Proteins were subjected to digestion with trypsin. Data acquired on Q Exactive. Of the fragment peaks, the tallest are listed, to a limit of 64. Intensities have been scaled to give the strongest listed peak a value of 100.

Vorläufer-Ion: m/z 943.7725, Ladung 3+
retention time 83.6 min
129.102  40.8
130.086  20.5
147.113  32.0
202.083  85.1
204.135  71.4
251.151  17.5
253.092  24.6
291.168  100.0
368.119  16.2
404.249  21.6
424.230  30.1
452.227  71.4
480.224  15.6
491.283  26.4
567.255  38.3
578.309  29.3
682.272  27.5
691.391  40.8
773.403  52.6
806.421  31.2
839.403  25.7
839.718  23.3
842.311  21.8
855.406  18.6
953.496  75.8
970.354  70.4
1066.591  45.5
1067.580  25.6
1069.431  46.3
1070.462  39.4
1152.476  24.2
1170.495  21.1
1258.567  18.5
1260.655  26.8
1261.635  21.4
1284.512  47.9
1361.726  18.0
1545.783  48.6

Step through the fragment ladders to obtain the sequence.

The 3+ precursor ion, m/z 943.7725, has neutral mass 2828.296 Da.

Reading the y ions from the C-terminus, with water plus a proton (19.018) as the start:
y1 147.113: +128.095 = K
y2 204.135: +57.022 = G
y3 291.168: +87.033 = S
y4 404.249: +113.081 = L/I
y5 491.283: +87.034 = S
y6 578.309: +87.026 = S
y7 691.391: +113.082 = L/I
y8 806.421: +115.030 = D
y9 953.496: +147.075 = F
y10 1066.591: +113.095 = L/I
y12 1260.655: +194.064 = a gap (could be G + H, in either order)
y? 1545.783: +285.128 = a gap (could be E + R, or V + W, in either order)
The last y ion falls 1283.52 short of MH+, which corresponds to a stretch that the mass alone does not identify

Beginning at a proton (1.007), read the b ions from the N-terminus:
b2 202.083: +201.076 = a gap (could be N + S, in either order)
b4 452.227: +250.144 = a gap (could be H + L/I, in either order)
b5 567.255: +115.028 = D
b6 682.272: +115.017 = D
b7 842.311: +160.039 = C(+57.02)
b8 970.354: +128.043 = Q
b9 1069.431: +99.077 = V
b10 1170.495: +101.064 = T

From b 1170.495, y 1545.783 and the neutral mass: 114.03 = N

These singly charged ions give only part of the sequence: [gap 201.076][gap 250.144]DDC[+57.0215]QVTN[gap 285.128][gap 194.064]LFDLSSLSGK. Any L could be I.

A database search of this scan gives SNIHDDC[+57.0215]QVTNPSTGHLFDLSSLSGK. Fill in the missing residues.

201.076 Da is SN, whose residues add up to 201.075.
250.144 Da is IH, whose residues add up to 250.143.
285.128 Da is PST, whose residues add up to 285.132.
194.064 Da is GH, whose residues add up to 194.080.
Peptide mass: 2828.304 Da (calculated).

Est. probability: 99%
Peak assignments: y1-H2O at 129.102; y1-NH3 at 130.086; y1 at 147.113; b2 at 202.083; y2 at 204.135; int(IH) at 251.151; int(HD) at 253.092; y3 at 291.168; int(HDD) at 368.119; y4 at 404.249; a4 at 424.230; b4 at 452.227; int(NIHD) at 480.224; y5 at 491.283; b5 at 567.255; y6 at 578.309; b6 at 682.272; y7 at 691.391; y15^2 at 773.403; y8 at 806.421; b7 at 842.311; y9 at 953.496; b8 at 970.354; y10 at 1066.591; b9 at 1069.431; b10-H2O at 1152.476; b10 at 1170.495; y12 at 1260.655; b11 at 1284.512; y13 at 1361.726; y15 at 1545.783